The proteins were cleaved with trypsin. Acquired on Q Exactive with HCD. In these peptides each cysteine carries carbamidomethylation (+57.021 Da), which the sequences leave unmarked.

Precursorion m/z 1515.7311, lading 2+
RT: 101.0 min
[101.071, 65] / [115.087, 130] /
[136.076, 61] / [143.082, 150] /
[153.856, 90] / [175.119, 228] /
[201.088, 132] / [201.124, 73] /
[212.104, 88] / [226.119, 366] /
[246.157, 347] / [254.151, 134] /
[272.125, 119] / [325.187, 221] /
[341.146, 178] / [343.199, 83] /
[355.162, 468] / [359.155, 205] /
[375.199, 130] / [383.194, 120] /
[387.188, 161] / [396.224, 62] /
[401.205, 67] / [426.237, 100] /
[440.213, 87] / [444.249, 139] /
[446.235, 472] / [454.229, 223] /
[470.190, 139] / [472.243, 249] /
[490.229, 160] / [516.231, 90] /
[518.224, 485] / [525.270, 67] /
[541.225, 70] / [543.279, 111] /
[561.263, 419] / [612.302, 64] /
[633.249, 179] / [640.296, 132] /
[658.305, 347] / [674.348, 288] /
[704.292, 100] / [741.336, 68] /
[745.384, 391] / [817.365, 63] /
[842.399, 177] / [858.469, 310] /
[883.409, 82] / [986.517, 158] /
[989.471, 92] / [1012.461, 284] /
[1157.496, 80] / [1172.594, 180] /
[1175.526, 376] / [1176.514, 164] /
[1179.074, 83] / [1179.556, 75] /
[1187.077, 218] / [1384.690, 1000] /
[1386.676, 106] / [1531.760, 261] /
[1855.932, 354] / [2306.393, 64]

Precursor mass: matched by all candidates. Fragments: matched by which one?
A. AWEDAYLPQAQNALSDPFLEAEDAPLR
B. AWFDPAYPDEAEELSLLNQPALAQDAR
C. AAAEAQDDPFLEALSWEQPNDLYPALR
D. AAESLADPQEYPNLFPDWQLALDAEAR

D (AAESLADPQEYPNLFPDWQLALDAEAR). The b and y ions that match come to 1 for A, 2 for B, 2 for C and 23 for D.

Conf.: 99%
Fragment annotation: y1+ = 175.119, y2+ = 246.157, y3+ = 375.199, y4+ = 446.235, y5+ = 561.263, y6+ = 674.348, y7+ = 745.384, y8+ = 858.469, y9+ = 986.517, y10+ = 1172.594, y12+ = 1384.690, y13+ = 1531.760, y16+ = 1855.932, y20++ = 1187.077, b2+ = 143.082, b3+ = 272.125, b4+ = 359.155, b5+ = 472.243, b6+ = 543.279, b7+ = 658.305, b9+ = 883.409, b10+ = 1012.461, b11+ = 1175.526, b4-H2O+ = 341.146, b5-H2O+ = 454.229, b6-H2O+ = 525.270, b7-H2O+ = 640.296, a2+ = 115.087, a5+ = 444.249, int AE = 201.088, int SL = 201.124, int PN = 212.104, int PQ = 226.119, int PNL = 325.187, int PQE = 355.162, int SLAD = 387.188, int AESL = 401.205, int DPQE = 470.190, int PQEY = 518.224, imm(Q) = 101.071, imm(Y) = 136.076